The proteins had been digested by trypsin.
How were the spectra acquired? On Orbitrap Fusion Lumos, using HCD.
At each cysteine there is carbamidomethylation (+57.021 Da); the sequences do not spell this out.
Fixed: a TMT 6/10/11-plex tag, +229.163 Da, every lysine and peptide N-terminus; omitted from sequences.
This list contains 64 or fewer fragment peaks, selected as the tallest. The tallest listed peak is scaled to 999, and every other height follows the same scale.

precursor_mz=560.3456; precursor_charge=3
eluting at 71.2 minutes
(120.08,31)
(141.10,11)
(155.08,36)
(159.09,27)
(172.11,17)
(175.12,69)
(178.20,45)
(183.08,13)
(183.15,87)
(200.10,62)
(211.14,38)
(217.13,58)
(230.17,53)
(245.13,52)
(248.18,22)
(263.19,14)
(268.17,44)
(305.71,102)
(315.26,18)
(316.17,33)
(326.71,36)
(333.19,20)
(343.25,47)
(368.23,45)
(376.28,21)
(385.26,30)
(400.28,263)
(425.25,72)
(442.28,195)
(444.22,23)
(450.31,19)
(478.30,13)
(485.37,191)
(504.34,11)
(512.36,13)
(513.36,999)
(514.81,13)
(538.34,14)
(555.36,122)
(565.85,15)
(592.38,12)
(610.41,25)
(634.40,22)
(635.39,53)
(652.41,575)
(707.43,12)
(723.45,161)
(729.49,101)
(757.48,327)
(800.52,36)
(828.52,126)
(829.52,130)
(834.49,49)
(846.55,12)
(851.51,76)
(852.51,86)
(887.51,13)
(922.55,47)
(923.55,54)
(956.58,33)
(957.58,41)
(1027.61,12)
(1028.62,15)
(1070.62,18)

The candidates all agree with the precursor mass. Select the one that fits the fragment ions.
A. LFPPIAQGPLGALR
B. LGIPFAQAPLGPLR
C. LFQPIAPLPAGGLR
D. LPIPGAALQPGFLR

B; LGIPFAQAPLGPLR. Matched b and y ions stand at 2 for A, 17 for B, 4 for C and 2 for D.

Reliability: confident, 99%
Assigned peaks: 175.12 (y1), 385.26 (y3), 442.28 (y4), 555.36 (y5), 652.41 (y6), 326.71 (y6^2), 723.45 (y7), 851.51 (y8), 922.55 (y9), 343.25 (b1), 400.28 (b2), 513.36 (b3), 610.41 (b4), 757.48 (b5), 828.52 (b6), 956.58 (b7), 1027.61 (b8), 368.23 (y3-NH3), 425.25 (y4-NH3), 538.34 (y5-NH3), 635.39 (y6-NH3), 834.49 (y8-NH3), 315.26 (a1), 485.37 (a3), 729.49 (a5), 800.52 (a6), 155.08 (int(GP)), 172.11 (int(AQ-CO)), 183.15 (int(IP-CO)), 200.10 (int(AQ)), 211.14 (int(IP)), 217.13 (int(PF-CO)), 245.13 (int(PF)), 268.17 (int(GIP)), 316.17 (int(PFA)), 444.22 (int(PFAQ)), 478.30 (int(PLGPL)), 120.08 (imm. F), 230.17 (cleaved tag), 829.52 (b6 M+1), 923.55 (y9 M+1), 1028.62 (b8 M+1)